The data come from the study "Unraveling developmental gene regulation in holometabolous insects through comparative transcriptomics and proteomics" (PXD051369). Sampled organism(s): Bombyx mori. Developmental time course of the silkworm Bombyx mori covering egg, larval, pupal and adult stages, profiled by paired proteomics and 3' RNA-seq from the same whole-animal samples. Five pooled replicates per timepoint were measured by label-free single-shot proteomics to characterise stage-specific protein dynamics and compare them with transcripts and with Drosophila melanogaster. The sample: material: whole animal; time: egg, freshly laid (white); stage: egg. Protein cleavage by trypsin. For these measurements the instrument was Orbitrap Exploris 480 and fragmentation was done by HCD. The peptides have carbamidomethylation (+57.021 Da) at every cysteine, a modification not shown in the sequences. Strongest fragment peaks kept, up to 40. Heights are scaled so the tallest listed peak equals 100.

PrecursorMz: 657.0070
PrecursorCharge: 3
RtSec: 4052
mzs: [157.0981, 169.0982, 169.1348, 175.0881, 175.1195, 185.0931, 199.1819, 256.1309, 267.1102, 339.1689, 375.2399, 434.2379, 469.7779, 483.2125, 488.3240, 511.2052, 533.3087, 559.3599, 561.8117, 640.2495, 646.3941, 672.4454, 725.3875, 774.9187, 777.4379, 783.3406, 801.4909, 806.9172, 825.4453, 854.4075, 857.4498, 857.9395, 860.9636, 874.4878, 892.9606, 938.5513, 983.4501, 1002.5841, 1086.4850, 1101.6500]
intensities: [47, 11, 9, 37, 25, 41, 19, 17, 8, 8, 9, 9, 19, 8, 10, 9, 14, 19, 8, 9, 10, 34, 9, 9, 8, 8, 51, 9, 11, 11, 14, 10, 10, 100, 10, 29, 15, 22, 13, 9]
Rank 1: SPATYSNM[Oxidation]VKPMIVASTR
How sure: high
Precursor mass error: +9.3 ppm
Bonds covered: 12 of 17
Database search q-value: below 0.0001
Precursor neutral mass: 1967.999 Da
Residues the ladder does not order: S1-P2, S6-M8, A15-T17
Assignments: 175.1195: y1, 434.2379: y4, 533.3087: y5, 646.3941: y6, 777.4379: y7, 874.4878: y8, 1002.5841: y9, 1101.6500: y10, 725.3875: y13^2+, 806.9172: y14^2+, 857.4498: y15^2+, 892.9606: y16^2+, 185.0931: b2, 256.1309: b3, 774.9187: y14-CH4SO^2+, 825.4453: y15-CH4SO^2+, 860.9636: y16-CH4SO^2+, 339.1689: b4-H2O, 157.0981: a2, 169.0982: int(PA)